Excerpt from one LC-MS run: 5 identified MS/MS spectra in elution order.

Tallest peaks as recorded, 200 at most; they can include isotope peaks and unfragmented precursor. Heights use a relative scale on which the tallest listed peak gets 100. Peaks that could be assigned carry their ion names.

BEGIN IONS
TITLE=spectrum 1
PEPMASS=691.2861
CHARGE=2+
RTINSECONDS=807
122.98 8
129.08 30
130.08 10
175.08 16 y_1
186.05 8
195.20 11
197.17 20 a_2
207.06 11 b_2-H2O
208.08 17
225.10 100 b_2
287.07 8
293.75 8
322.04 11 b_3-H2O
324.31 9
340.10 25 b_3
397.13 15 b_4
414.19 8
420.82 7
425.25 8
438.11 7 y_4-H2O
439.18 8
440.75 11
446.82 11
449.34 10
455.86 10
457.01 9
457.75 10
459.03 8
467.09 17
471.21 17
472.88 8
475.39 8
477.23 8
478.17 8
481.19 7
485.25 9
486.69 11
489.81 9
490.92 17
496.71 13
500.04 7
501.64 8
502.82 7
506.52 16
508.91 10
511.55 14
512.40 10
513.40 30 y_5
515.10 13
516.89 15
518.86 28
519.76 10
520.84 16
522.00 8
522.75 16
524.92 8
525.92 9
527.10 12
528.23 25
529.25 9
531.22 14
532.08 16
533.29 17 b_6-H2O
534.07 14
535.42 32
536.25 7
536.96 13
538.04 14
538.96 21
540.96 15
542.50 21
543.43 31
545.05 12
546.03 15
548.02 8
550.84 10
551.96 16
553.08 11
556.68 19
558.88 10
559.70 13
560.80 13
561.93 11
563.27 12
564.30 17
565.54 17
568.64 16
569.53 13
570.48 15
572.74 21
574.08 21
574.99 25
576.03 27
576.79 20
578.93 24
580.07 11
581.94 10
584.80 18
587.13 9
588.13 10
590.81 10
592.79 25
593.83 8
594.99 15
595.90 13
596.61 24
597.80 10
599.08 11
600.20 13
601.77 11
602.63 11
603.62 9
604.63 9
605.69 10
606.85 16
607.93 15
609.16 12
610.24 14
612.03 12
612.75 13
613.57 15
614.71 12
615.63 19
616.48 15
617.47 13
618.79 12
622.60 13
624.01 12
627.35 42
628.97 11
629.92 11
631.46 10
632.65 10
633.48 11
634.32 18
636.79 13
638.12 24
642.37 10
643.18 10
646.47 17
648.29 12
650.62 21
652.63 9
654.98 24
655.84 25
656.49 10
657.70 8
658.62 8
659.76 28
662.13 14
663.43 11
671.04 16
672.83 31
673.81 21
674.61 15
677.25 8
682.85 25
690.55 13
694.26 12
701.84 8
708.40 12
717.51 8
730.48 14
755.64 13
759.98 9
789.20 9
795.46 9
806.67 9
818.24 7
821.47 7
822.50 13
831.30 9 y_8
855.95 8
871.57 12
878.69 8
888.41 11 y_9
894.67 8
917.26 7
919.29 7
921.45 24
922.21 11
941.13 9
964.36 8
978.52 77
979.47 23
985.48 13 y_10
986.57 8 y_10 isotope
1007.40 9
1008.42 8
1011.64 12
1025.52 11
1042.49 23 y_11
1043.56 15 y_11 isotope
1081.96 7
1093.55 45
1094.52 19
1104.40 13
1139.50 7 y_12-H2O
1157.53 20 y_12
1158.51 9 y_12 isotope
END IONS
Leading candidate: SHDGPGGNM[Oxidation]GSGHR
Posterior probability: 0.98
Runners-up: none
Mods: oxidation on M9
Formula: C52H80N22O21S
Error: -0.9 ppm
Source protein: Serine/threonine-protein phosphatase 1 regulatory subunit 10 (Ppp1r10, Q80W00)

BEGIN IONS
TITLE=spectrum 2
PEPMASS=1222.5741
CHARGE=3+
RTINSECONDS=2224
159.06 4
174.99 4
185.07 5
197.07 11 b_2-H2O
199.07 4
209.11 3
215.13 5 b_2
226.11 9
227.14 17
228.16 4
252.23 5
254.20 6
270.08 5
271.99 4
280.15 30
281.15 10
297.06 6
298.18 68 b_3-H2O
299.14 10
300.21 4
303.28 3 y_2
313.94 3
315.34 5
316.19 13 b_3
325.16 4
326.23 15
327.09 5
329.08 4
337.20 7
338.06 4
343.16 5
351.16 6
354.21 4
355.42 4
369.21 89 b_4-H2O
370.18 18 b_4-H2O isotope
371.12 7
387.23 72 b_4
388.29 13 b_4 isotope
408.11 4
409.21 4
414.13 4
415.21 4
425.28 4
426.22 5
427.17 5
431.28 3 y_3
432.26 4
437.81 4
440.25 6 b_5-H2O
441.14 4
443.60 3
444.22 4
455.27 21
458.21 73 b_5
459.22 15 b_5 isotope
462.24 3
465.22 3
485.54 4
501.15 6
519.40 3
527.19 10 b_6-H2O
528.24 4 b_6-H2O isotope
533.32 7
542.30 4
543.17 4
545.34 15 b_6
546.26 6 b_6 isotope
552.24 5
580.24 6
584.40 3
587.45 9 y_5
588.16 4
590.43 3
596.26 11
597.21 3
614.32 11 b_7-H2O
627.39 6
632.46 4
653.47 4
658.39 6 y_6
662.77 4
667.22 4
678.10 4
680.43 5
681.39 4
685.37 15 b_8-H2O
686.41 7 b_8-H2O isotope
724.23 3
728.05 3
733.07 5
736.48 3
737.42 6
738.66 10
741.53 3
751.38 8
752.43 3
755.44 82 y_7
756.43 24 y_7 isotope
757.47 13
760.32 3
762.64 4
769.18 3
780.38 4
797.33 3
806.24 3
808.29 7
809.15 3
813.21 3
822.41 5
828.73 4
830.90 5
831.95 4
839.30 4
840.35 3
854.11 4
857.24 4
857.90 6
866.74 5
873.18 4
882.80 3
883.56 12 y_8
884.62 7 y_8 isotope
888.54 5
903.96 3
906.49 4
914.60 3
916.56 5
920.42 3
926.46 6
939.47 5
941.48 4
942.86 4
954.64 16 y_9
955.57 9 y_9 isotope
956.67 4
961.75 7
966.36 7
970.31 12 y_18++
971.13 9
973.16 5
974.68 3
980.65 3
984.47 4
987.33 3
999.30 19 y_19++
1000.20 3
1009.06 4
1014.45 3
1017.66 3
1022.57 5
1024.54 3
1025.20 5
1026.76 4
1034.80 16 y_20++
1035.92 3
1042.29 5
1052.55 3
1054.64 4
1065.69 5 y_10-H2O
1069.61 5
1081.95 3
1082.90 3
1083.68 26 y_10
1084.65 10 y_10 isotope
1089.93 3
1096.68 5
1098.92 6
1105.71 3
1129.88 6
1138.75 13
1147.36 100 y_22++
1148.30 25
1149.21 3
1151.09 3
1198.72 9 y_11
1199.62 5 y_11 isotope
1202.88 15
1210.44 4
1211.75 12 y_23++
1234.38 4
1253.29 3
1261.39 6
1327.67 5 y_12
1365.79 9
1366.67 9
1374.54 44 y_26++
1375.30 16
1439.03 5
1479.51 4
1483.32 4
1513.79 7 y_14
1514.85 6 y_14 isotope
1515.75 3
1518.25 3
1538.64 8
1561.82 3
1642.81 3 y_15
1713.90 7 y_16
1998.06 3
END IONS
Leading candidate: [Acetyl]-ATTAASSASEPEVEPQAGPEAEGEEDEAKPAGVQRK
Posterior probability: 0.99
Runners-up: none
Mods: acetylation on the N-terminus
Formula: C151H241N43O63
Error: +0.8 ppm
Source protein: Spliceosome associated factor 3, U4/U6 recycling protein (Sart3, Q9JLI8)

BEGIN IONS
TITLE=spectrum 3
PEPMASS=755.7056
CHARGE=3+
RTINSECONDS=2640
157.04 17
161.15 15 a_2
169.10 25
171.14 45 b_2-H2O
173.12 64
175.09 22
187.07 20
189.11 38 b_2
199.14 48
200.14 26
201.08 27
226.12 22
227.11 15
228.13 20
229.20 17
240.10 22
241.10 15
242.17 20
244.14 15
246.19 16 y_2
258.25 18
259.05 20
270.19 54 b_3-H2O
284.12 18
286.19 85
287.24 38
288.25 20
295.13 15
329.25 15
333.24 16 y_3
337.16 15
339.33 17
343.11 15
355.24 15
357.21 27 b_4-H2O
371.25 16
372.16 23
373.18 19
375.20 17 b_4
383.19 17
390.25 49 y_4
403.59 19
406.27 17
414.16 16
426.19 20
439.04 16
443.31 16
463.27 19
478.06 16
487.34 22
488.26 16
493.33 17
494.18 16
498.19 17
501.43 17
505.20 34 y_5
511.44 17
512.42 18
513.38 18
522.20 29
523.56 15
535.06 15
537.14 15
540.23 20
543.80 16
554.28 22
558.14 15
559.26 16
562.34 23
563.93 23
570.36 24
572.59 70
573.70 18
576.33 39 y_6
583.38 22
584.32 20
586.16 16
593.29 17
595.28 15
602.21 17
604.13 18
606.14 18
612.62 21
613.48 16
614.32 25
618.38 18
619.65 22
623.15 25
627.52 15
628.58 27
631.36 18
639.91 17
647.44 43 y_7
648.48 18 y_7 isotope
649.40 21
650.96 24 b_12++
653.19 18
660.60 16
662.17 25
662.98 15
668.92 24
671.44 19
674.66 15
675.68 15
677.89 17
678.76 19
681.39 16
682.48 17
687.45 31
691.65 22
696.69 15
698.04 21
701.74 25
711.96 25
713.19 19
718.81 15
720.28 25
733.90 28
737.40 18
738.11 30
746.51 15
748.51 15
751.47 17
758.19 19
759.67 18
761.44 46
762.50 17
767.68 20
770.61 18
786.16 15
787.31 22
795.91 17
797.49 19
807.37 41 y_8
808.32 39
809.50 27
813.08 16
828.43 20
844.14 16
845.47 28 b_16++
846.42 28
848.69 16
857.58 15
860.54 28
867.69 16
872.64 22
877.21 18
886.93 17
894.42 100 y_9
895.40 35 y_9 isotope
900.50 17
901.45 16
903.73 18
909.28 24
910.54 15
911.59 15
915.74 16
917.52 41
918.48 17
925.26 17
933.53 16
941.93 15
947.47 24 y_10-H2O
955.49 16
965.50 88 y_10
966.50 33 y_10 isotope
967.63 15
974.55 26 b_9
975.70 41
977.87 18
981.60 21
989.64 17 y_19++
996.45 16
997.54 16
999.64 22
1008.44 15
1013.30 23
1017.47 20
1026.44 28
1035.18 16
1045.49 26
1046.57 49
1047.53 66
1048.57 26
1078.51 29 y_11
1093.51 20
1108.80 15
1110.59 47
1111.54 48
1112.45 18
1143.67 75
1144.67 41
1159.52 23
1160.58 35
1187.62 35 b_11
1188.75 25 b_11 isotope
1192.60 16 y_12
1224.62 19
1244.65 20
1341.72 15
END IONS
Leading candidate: STVSLDQKDVNLASC[Carbamidomethyl]AADGSVK
Posterior probability: 0.99
Runners-up: none
Mods: carbamidomethylation on C15
Formula: C92H157N27O37S
Error: -0.2 ppm
Source protein: U4/U6 small nuclear ribonucleoprotein Prp4 (Prpf4, Q9DAW6)

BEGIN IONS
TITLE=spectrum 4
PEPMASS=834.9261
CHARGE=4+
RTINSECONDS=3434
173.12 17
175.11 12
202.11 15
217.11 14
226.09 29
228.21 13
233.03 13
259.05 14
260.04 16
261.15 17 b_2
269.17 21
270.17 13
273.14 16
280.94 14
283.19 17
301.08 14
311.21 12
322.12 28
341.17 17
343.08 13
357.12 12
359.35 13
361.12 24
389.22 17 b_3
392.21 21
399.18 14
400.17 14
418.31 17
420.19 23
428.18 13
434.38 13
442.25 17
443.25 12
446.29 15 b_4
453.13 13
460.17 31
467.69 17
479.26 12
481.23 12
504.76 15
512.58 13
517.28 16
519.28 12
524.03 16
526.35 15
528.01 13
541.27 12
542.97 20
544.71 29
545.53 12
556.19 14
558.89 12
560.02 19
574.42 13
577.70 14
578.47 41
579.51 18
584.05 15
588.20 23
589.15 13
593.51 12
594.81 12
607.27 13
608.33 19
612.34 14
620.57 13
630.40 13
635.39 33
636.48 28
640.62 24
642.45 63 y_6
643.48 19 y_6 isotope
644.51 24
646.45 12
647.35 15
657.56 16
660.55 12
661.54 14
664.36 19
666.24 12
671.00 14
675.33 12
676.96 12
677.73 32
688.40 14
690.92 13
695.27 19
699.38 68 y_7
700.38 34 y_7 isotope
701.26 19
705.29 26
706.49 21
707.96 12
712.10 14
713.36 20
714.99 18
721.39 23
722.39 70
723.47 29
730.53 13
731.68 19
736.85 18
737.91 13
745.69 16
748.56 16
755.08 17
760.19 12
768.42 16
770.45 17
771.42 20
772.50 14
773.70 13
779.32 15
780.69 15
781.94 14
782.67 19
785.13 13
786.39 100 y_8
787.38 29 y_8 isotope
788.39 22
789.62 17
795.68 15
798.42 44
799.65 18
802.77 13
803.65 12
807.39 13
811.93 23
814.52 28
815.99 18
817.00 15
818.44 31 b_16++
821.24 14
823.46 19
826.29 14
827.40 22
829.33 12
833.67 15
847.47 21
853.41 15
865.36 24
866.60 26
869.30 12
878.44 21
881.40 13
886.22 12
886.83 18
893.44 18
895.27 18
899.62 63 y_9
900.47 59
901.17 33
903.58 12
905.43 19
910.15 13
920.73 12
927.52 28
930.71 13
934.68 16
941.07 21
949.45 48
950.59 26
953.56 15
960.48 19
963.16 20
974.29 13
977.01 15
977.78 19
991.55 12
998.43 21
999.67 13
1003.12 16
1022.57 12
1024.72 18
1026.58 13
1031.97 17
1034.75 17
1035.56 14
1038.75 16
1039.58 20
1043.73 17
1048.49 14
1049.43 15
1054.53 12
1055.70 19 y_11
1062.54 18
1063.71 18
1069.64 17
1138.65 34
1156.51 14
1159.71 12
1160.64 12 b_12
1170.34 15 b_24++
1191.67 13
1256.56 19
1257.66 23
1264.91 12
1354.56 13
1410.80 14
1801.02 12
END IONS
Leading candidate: LFQGPPPGAPPTHPQLYPGNASGGVLSGPPM[Oxidation]GPK
Posterior probability: 0.90
Runners-up: none
Mods: oxidation on M31
Formula: C152H230N40O43S
Error: -0.2 ppm
Source protein: Atrophin-1 (Atn1, O35126)

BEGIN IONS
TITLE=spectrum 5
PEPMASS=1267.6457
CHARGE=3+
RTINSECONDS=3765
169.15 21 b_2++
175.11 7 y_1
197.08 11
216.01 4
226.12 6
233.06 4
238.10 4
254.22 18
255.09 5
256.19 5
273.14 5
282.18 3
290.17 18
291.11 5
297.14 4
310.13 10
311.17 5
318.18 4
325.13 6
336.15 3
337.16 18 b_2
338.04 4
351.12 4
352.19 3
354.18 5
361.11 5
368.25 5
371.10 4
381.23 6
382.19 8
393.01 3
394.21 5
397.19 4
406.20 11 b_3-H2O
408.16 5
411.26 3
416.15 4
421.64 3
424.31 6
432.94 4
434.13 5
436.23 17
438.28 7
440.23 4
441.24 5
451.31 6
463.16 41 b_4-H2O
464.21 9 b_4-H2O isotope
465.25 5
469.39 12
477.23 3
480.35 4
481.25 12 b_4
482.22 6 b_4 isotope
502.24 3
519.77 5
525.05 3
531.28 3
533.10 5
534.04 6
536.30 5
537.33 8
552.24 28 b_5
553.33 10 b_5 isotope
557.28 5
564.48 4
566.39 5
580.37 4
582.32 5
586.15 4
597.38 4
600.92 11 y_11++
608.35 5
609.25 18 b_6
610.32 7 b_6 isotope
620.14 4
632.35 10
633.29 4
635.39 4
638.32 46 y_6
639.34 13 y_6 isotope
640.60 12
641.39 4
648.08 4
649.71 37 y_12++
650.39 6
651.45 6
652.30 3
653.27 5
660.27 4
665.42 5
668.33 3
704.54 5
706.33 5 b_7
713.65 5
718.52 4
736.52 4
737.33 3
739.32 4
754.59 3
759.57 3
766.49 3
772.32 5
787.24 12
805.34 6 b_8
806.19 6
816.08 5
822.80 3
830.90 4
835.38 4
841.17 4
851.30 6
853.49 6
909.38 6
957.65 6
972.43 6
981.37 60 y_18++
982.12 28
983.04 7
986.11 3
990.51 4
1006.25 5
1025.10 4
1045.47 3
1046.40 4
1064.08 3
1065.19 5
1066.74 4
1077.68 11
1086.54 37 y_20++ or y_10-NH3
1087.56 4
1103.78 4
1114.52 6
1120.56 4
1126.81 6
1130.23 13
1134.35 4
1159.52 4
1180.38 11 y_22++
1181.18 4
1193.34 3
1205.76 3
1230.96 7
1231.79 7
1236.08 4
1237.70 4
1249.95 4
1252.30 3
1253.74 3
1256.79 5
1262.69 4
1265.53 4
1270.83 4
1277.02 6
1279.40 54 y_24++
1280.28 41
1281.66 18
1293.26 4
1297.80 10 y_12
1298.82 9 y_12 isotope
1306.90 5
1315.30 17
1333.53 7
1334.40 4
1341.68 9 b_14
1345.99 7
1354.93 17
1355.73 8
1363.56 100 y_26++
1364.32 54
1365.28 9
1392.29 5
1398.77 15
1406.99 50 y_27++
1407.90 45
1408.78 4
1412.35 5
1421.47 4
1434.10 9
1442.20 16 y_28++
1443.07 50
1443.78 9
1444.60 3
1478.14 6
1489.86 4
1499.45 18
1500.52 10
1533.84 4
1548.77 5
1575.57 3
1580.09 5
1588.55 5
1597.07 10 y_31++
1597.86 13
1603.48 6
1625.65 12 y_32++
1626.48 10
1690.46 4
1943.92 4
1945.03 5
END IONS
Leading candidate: [Acetyl]-MYSGAGPVLASPAPTTSPIPGYAFKPPPRPDFGTTGR
Posterior probability: 0.99
Runners-up: none
Mods: acetylation on the N-terminus
Formula: C174H262N44O50S
Error: +3.2 ppm
Source protein: Protein argonaute-2 (Ago2, Q8CJG0)

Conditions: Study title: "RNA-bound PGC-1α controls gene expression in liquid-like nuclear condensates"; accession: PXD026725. The sample was prepared from Mus musculus. The proteins were cleaved with trypsin. The fragment scans are low resolution (about ±0.5 m/z).